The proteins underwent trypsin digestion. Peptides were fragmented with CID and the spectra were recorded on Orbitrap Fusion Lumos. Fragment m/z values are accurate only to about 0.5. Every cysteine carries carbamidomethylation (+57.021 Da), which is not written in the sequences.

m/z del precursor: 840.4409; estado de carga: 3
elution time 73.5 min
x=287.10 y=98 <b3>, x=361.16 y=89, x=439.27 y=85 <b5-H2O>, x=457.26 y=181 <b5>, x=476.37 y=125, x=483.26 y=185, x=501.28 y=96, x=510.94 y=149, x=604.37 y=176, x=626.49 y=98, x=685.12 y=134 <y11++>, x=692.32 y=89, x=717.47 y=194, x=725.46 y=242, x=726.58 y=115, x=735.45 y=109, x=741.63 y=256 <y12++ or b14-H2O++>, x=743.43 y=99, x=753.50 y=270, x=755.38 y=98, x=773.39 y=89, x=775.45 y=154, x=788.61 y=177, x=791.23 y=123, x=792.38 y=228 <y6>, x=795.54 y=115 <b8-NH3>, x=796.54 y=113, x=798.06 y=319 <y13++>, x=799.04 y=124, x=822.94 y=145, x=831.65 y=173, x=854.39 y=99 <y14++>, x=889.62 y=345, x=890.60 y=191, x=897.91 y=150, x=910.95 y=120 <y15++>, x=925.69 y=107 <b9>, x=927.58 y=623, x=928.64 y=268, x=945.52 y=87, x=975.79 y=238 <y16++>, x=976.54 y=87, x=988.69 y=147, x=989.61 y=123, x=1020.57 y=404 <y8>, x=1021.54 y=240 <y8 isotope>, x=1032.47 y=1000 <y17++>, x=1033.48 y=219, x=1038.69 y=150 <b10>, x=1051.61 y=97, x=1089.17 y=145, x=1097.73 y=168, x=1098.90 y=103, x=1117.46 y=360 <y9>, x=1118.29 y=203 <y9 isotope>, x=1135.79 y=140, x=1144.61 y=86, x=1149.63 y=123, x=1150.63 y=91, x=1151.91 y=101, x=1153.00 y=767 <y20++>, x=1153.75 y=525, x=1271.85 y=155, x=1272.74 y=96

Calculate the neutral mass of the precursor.
A neutral mass of 2518.301 Da follows from (m/z − 1.00728) × 3.

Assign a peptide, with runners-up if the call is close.
SQAGILELLLINHPLDCPICDK [almost certain, 99%]